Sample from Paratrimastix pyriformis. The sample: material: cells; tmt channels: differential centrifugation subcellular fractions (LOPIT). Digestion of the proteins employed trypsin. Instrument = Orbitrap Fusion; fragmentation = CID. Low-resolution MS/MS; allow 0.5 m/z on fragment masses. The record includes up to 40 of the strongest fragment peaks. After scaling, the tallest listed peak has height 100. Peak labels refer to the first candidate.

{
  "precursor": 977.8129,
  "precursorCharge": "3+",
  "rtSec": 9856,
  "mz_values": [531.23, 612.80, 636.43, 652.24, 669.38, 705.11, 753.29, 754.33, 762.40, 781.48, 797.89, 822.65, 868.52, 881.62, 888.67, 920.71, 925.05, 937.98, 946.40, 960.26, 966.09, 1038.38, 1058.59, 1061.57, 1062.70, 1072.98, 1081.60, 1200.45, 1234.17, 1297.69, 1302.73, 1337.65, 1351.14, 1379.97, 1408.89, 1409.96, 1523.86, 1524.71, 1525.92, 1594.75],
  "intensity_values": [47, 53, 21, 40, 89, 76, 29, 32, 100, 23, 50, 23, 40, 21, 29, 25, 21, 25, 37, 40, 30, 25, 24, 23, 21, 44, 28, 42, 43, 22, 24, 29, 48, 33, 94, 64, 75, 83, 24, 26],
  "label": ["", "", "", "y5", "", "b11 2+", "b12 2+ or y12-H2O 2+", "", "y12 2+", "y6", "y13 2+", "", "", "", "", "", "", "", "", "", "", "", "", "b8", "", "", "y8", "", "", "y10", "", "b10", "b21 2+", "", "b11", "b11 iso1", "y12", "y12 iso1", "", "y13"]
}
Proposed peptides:
* (tmt)-AFLDSQLGYLAPQ(deam)SEWNEC(cam)LFGR, 80%
* (tmt)-AFLDSQLGYLAPQSEWN(deam)EC(cam)LFGR, 10%
From protein: YgeY family selenium metabolism-linked hydrolase (PAPYR_7431, A0ABQ8UGZ3); Location: 140-162; Taxon: Paratrimastix pyriformis; Precursor neutral mass: 2930.417 Da